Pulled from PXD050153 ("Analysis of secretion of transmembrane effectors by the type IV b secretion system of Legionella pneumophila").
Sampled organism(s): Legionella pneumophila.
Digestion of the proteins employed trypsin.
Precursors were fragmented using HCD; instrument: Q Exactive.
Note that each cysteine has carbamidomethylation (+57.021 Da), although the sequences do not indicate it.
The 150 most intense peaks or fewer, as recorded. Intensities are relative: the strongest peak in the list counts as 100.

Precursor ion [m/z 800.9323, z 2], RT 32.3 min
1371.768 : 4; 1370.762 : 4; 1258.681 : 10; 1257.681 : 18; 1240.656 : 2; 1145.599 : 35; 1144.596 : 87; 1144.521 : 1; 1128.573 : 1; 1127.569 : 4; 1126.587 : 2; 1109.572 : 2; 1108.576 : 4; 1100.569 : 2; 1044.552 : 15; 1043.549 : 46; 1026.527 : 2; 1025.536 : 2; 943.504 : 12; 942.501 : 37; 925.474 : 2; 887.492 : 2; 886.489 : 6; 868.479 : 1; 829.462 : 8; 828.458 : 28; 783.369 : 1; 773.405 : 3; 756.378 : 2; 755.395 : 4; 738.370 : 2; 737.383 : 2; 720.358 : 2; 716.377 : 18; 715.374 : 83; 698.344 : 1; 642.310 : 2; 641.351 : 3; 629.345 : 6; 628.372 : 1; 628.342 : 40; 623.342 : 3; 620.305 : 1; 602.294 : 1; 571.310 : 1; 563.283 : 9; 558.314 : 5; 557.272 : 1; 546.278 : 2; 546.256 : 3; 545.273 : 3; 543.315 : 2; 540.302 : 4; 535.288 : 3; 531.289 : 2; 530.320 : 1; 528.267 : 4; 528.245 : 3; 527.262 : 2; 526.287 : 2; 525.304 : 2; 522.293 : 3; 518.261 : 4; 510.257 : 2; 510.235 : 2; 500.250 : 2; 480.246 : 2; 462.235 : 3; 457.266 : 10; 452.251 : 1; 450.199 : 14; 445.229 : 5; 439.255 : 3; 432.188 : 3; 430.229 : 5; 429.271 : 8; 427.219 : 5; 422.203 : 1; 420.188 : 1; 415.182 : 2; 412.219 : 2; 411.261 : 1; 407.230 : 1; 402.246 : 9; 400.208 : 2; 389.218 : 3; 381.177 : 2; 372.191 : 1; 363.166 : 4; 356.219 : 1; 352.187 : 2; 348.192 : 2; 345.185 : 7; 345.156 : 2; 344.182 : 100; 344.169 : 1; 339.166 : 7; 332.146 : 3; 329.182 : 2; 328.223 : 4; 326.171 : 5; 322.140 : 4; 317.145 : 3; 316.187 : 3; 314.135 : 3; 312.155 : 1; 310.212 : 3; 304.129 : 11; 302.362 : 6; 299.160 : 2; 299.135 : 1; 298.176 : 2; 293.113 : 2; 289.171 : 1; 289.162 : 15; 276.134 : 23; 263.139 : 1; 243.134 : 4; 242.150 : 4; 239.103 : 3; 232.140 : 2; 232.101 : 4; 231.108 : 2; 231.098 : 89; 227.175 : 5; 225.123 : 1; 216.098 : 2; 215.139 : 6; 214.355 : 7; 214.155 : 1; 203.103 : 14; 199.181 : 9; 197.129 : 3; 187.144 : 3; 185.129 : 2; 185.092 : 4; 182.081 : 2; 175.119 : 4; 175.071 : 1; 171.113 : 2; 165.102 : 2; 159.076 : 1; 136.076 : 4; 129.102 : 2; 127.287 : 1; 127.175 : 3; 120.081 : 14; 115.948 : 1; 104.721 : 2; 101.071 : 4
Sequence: TELITTNISPEIGGR (99%)
Modified residues: none | Formula: C68H117N19O25 | Theoretical neutral mass: 1599.8468 Da | Explained intensity: 78% | Bonds covered: 13 of 14 | Measured neutral mass: 1599.850 Da | Order not fixed by the main ion series: T1-E2
Fragment ions: internal IG at 171.11 | y1 at 175.12 | internal SP at 185.09 | internal IT-CO at 187.14 | internal IT-H2O at 197.13 | internal LI-CO at 199.18 | a2 at 203.10 | internal IT at 215.14 | internal TN at 216.10 | internal EL-H2O at 225.12 | internal LI at 227.18 | b2 at 231.10 | b2 iso1 at 232.10 | y2 at 232.14 | internal EL at 243.13 | y3 at 289.16 | internal ISP at 298.18 | internal TTN-H2O at 299.14 | internal LIT-H2O at 310.21 | internal SPE at 314.14 | a3 at 316.19 | internal TTN at 317.15 | b3-H2O at 326.17 | internal LIT at 328.22 | internal TNI at 329.18 | b3 at 344.18 | b3 iso1 at 345.19 | internal ELI at 356.22 | y4 at 402.25 | internal NISP at 412.22 | internal ISPE at 427.22 | a4 at 429.27 | internal ITTN at 430.23 | b4-H2O at 439.26 | b4 at 457.27 | a5 at 530.32 | y5 at 531.29 | b5-H2O at 540.30 | b5 at 558.31 | y6 at 628.34 | y6 iso1 at 629.35 | b6-H2O at 641.35 | y7-NH3 at 698.34 | y7 at 715.37 | y7 iso1 at 716.38 | b7-H2O at 755.40 | b7-NH3 at 756.38 | b7 at 773.41 | y8 at 828.46 | y8 iso1 at 829.46 | b8-H2O at 868.48 | b8 at 886.49 | b8 iso1 at 887.49 | y9-NH3 at 925.47 | y9 at 942.50 | y9 iso1 at 943.50 | y10-H2O at 1025.54 | y10-NH3 at 1026.53 | y10 at 1043.55 | y10 iso1 at 1044.55 | y11-H2O at 1126.59 | y11-NH3 at 1127.57 | y11-NH3 iso1 at 1128.57 | y11 at 1144.60 | y11 iso1 at 1145.60 | y12-NH3 at 1240.66 | y12 at 1257.68 | y12 iso1 at 1258.68 | y13 at 1370.76 | y13 iso1 at 1371.77